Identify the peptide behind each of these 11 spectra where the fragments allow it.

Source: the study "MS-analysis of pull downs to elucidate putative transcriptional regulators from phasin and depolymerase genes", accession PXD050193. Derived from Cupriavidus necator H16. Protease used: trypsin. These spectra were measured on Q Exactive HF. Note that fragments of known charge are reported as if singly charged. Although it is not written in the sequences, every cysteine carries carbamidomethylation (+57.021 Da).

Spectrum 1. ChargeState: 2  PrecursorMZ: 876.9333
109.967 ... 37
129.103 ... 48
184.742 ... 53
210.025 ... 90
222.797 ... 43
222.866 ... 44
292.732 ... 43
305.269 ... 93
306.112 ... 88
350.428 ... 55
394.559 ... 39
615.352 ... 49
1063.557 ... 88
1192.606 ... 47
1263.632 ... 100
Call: TGM[Oxidation]LAAEAVYDALQAGR - 90%
Assigned peaks:
ion	m/z
y12+	1263.632
b3+	306.112
y10+	1063.557
y6+	615.352
y11+	1192.606

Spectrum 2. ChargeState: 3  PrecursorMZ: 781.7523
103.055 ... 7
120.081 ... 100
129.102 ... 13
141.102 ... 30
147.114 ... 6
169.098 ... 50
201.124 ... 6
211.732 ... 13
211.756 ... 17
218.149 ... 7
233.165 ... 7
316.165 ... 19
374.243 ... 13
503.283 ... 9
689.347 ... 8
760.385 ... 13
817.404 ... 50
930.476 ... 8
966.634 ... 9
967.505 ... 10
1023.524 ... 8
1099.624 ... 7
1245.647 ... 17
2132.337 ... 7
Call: LGSDVTVLEALPAFLGAADEGVAK - 90%
Assigned peaks:
ion	m/z
imm F	120.081
y9+	817.404
PA internal	169.098
PA-CO internal	141.102
PAF internal	316.165
y13+	1245.647
y4+	374.243
y1-H2O+	129.102
y8+	760.385
b10-H2O+	967.505
y5+	503.283
y7+	689.347
y2+	218.149
y1+	147.114
y2-NH3+	201.124

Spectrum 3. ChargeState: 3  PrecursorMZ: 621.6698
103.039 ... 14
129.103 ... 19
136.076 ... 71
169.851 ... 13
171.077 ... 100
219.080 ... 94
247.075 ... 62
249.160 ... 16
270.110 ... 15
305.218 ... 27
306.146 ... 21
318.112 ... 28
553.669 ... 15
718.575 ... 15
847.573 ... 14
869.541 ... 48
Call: DMAAYIESLPGDLVLKK - 60%
Assigned peaks:
ion	m/z
a2+	219.080
imm Y	136.076
b2+	247.075
y8+	869.541
b3+	318.112
AAY internal	306.146
y1-H2O+	129.103
PGD internal	270.110

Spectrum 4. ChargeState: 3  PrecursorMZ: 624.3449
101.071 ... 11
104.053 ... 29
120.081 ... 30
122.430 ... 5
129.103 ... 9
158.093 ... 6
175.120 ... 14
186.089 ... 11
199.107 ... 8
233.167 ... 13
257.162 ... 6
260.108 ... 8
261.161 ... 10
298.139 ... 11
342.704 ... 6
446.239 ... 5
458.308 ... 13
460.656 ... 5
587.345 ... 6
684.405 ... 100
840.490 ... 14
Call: LFANIAAAMQGVPEAIVR - 90%
Assigned peaks:
ion	m/z
y6+	684.405
imm F	120.081
imm M	104.053
y1+	175.120
y8+	840.490
a2+	233.167
y4+	458.308
PEA internal	298.139
imm Q	101.071
AN internal	186.089
b2+	261.161
MQ internal	260.108
y2-NH3+	257.162
y6++	342.704
y5+	587.345
y1-NH3+	158.093
b4+	446.239

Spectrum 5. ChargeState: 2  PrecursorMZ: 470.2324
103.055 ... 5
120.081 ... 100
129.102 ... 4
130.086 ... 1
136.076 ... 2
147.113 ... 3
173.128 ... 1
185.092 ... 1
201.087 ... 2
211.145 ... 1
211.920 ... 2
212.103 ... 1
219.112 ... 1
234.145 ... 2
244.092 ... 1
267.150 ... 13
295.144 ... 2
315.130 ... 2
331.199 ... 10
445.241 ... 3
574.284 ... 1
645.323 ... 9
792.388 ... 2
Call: FFAENPSK - 99%
Assigned peaks:
ion	m/z
imm F	120.081
a2+	267.150
y3+	331.199
y6+	645.323
y1-H2O+	129.102
y4+	445.241
y1+	147.113
y2+	234.145
y7+	792.388
AEN internal	315.130
AE internal	201.087
b2+	295.144
y1-NH3+	130.086
y5+	574.284
PS internal	185.092
NP internal	212.103
FA internal	219.112
EN internal	244.092

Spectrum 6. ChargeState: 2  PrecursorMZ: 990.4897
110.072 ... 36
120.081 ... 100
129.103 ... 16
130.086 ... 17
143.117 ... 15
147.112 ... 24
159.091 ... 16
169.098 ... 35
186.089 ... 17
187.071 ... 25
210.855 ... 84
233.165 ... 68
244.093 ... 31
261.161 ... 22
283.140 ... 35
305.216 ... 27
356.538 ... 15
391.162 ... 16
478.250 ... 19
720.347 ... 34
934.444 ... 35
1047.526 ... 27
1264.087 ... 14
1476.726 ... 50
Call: LFGGEPANFLDVGGGATTEK - 90%
Assigned peaks:
ion	m/z
imm F	120.081
a2+	233.165
y15+	1476.726
PA internal	169.098
PAN internal	283.140
y10+	934.444
y8+	720.347
GGE internal	244.093
y11+	1047.526
GE internal	187.071
y1+	147.112
b2+	261.161
y4+	478.250
y1-NH3+	130.086
FGGE internal	391.162
y1-H2O+	129.103

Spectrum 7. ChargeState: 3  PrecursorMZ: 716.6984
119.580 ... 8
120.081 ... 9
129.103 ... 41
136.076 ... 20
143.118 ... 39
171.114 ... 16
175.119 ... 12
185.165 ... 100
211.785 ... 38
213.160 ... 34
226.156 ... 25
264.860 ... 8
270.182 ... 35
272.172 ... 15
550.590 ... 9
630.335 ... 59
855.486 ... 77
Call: IVGLEM[Oxidation]GADDYLPKPFNPR - 90%
Assigned peaks:
ion	m/z
a2+	185.165
y7+	855.486
y5+	630.335
GL-CO internal	143.118
b3+	270.182
b2+	213.160
PK internal	226.156
imm Y	136.076
GL internal	171.114
y2+	272.172
y1+	175.119
imm F	120.081

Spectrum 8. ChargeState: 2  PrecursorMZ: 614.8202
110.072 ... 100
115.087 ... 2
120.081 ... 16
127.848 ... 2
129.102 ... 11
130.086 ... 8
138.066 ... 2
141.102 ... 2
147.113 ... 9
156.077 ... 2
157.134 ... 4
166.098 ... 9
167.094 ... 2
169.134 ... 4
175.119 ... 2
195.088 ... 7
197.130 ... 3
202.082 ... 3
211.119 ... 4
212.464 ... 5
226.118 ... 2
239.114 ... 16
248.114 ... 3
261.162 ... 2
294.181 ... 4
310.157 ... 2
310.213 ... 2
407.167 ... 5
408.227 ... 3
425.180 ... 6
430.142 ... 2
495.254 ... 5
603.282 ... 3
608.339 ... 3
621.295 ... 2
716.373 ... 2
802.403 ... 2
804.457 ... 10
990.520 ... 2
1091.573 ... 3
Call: HTADPVLSNFK - 99%
Assigned peaks:
ion	m/z
imm H	110.072
imm F	120.081
b2+	239.114
y1-H2O+	129.102
y7+	804.457
y1+	147.113
y1-NH3+	130.086
b4+	425.180
b4-H2O+	407.167
y4+	495.254
y2+	294.181
a2+	211.119
PV-CO internal	169.134
y10+	1091.573
PV internal	197.130
y3+	408.227
SN internal	202.082
b6-H2O+	603.282
y5+	608.339
b6+	621.295
y9+	990.520
b7-H2O+	716.373
PVL internal	310.213

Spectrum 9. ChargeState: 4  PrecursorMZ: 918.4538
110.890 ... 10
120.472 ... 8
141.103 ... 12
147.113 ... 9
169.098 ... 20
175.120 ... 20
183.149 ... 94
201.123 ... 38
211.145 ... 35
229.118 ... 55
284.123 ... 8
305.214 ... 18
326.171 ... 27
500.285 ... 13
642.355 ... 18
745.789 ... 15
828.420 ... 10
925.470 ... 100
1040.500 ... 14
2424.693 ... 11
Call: VEPIPAFQDNYIWAIHDGHSAAVVDPGEAAPVER - 60%
Assigned peaks:
ion	m/z
y9+	925.470
PI-CO internal	183.149
b2+	229.118
a2+	201.123
PI internal	211.145
b3+	326.171
y1+	175.120
PA internal	169.098
y6+	642.355
y10+	1040.500
y4+	500.285
PA-CO internal	141.103
y8+	828.420
PGE internal	284.123

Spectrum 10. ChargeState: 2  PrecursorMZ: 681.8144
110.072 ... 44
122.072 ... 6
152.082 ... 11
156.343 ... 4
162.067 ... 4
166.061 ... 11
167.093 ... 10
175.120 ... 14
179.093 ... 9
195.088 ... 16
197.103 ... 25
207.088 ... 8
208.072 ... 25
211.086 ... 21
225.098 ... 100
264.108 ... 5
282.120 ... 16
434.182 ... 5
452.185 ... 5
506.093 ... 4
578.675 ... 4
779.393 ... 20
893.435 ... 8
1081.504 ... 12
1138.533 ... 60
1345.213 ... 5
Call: SHGSTNPYNMVR - 90%
Assigned peaks:
ion	m/z
b2+	225.098
y10+	1138.533
imm H	110.072
a2+	197.103
y6+	779.393
b3+	282.120
HG internal	195.088
y1+	175.120
y9+	1081.504
HG-CO internal	167.093
b2-H2O+	207.088
y7+	893.435
b5-H2O+	452.185
b3-H2O+	264.108

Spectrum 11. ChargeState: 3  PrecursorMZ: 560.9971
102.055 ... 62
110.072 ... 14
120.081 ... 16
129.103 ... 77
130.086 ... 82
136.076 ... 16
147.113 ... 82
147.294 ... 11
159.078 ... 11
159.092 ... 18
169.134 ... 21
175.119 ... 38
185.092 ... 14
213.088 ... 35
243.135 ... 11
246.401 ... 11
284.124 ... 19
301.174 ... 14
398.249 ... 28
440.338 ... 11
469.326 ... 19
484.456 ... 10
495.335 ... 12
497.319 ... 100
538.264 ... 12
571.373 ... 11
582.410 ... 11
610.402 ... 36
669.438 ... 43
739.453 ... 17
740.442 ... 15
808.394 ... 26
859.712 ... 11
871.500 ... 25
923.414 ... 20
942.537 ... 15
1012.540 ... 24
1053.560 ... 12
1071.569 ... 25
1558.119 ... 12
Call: RLGAVIEASDVRPAVK - 90%
Assigned peaks:
ion	m/z
b5+	497.319
y1+	147.113
y1-NH3+	130.086
y1-H2O+	129.103
imm E	102.055
y6+	669.438
b6+	610.402
b4+	398.249
y10+	1071.569
y8+	871.500
b10+	1012.540
a5+	469.326
b7+	739.453
y9+	942.537
y10-H2O+	1053.560
IE internal	243.135
a6+	582.410
AS internal	159.078